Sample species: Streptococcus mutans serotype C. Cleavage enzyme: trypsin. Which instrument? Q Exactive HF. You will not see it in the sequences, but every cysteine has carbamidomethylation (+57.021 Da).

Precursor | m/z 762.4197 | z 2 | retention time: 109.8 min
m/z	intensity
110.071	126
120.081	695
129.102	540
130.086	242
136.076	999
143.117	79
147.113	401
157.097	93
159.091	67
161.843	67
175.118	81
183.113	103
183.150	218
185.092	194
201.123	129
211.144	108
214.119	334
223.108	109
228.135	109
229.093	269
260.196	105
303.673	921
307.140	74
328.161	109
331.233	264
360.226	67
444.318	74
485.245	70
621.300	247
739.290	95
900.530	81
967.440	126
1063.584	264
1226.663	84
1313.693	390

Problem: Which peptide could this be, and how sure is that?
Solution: LPSYYDDLLIAIK
Match confidence: 0.99

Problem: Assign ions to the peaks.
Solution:
- y1-H2O+, 129.10
- y1-NH3+, 130.09
- imm(Y), 136.08
- y1+, 147.11
- PS-CO internal, 157.10
- a2+, 183.15
- PS internal, 185.09
- b2+, 211.14
- y2+, 260.20
- y3+, 331.23
- y4+, 444.32
- y8+, 900.53
- b8+, 967.44
- y10+, 1226.66
- y11+, 1313.69

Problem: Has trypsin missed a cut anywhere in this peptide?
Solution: None were missed.

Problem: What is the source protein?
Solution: Glutathione biosynthesis bifunctional protein GshAB (gshAB, Q8DW15), residues 363 to 375.

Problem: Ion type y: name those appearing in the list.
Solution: y1, y2, y3, y4, y8, y10 and y11.

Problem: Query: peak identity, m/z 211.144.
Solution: Peak m/z 211.144 -> b2+: the first 2 residues (LP), charge 1+.